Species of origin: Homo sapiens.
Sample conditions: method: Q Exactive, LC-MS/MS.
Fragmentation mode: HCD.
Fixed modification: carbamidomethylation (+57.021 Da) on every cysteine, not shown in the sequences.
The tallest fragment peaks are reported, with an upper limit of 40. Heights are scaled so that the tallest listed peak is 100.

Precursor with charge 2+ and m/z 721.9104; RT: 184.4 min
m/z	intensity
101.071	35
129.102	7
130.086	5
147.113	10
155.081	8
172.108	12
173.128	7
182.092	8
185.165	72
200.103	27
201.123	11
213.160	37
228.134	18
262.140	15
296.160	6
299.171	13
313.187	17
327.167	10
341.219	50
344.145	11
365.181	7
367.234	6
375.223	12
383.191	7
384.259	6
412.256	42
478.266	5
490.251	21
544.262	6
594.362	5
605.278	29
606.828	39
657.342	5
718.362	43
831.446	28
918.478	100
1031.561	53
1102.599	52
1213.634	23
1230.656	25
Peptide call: IVQAISLLDDLDK (0.99)
Modified residues: none
Calculated monoisotopic mass: 1441.8028 Da
Precursor mass error: +2.4 ppm
Share of listed intensity explained: 92%
Cleavages seen: 11 of 12
From protein: Nucleolar protein 58 (NOP58, Q9Y2X3)
Location: 162-174
Neutral mass: 1441.806 Da
Order taken from the database: I1-V2
Ion assignments: 101.07 is immonium Q | 129.10 is y1-H2O | 130.09 is y1-NH3 | 147.11 is y1 | 172.11 is int(QA-CO) | 173.13 is int(IS-CO) | 185.17 is a2 | 200.10 is int(QA) | 201.12 is int(IS) | 213.16 is b2 | 228.13 is int(VQ) | 262.14 is y2 | 299.17 is int(VQA) | 313.19 is int(QAI) | 341.22 is b3 | 344.15 is int(LDD) | 375.22 is y3 | 384.26 is a4 | 412.26 is b4 | 490.25 is y4 | 594.36 is b6-H2O | 605.28 is y5 | 606.83 is y11-H2O++ | 718.36 is y6 | 831.45 is y7 | 918.48 is y8 | 1031.56 is y9 | 1102.60 is y10 | 1213.63 is y11-NH3 | 1230.66 is y11